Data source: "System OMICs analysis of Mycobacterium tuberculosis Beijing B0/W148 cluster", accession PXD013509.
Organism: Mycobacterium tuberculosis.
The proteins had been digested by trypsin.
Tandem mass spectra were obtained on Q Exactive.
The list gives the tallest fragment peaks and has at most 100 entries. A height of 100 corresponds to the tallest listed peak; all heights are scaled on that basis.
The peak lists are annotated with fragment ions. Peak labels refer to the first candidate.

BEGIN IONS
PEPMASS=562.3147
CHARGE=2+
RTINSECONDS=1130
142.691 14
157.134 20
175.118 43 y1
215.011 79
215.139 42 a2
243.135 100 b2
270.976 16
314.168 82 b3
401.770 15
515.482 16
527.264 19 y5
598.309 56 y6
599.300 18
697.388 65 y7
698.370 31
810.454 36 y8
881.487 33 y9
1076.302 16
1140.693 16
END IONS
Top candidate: IEAIVASGAHR [99%]
Calculated mass: 1122.6146 Da
Precursor mass error: +0.3 ppm
Share of listed intensity explained: 66%
Backbone bonds with an ion: 6 of 10
Organism: Mycobacterium tuberculosis
Order taken from the database: I1-E2, S7-H10